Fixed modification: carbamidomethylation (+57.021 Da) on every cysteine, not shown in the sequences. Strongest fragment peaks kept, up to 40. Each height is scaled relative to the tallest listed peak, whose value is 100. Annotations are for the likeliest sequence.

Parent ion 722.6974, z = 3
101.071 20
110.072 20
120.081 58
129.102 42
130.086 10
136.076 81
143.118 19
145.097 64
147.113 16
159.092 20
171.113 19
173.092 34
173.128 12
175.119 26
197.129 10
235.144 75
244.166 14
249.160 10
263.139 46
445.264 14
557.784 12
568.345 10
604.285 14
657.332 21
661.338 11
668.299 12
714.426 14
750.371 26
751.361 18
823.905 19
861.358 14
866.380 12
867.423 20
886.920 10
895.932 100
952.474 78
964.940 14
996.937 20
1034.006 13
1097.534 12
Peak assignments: 175.12 y1, 445.26 y3, 661.34 y5, 557.78 y9^2, 657.33 y11^2, 750.37 y12^2, 823.91 y13^2, 867.42 y14^2, 895.93 y15^2, 952.47 y16^2, 1034.01 y17^2, 263.14 b2, 1097.53 y9-NH3, 886.92 y15-H2O^2, 235.14 a2, 143.12 int. IG-CO, 171.11 int. IG, 101.07 imm Q, 120.08 imm F, 136.08 imm Y, 159.09 imm W
Top hit: VYIGSFWAQPLQN(deam)TDNRR
Probability correct: 0.70
Also possible: VYIGSFWAQPLQ(deam)NTDNRR - 0.30
The site of the modification is ambiguous.
Source protein: EH domain-containing protein 4 (EHD4, Q9H223) | Taxon: Homo sapiens | Precursor neutral mass: 2165.070 Da

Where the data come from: The biological material was derived from Homo sapiens. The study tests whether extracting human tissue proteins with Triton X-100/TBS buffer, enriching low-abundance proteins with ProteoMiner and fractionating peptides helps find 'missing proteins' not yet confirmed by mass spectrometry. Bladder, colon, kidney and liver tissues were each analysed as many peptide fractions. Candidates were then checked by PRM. Conditions of this sample: material: bladder tissue; method: LC-MS/MS, Q Exactive HF. The peptides result from digestion with trypsin. Fragmentation by HCD.